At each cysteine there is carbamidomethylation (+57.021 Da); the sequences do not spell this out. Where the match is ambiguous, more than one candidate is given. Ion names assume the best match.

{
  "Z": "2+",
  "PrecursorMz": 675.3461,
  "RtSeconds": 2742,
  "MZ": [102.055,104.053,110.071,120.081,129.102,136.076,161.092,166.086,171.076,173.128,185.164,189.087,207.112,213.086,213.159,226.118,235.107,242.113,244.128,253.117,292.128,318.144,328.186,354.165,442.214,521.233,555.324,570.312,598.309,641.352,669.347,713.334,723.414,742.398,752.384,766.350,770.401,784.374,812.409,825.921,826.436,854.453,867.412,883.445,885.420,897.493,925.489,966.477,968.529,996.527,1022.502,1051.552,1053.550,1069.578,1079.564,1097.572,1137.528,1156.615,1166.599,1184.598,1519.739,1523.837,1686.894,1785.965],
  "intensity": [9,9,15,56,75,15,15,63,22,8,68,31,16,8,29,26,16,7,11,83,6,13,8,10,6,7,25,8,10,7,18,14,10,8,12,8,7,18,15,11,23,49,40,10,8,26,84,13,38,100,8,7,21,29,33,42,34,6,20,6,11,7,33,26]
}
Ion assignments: y1+ 166.086, y2+ 253.117, y3+ 354.165, y10+ 1022.502, y11+ 1137.528, b2+ 213.159, b3+ 328.186, b5+ 555.324, b7+ 723.414, b8+ 854.453, b9+ 925.489, b10+ 996.527, b11+ 1097.572, b12+ 1184.598, y2-H2O+ 235.107, b11-H2O+ 1079.564, b12-H2O+ 1166.599, a2+ 185.164, a9+ 897.493, a10+ 968.529, a11+ 1069.578, a12+ 1156.615, int TS-CO 161.092, int TS-H2O 171.076, int TS 189.087, int AAT-H2O 226.118, int AAT 244.128, int PAMAA 442.214, imm M 104.053, imm F 120.081
Candidate: IVDARPAMAATSF
Confidence: secure, 99%
Alternative assignments: -
Mods: none
Matched intensity: 65%
Bond coverage: 9 of 12
Source protein: NSFL1 cofactor p47 (Nsfl1c, Q9CZ44)
Stretches of unproven order: I1-V2, A4-R5, P6-A7

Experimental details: The biological source of the sample is Mus musculus. These peptides were analyzed without prior protease digestion. Spectra were acquired on Q Exactive.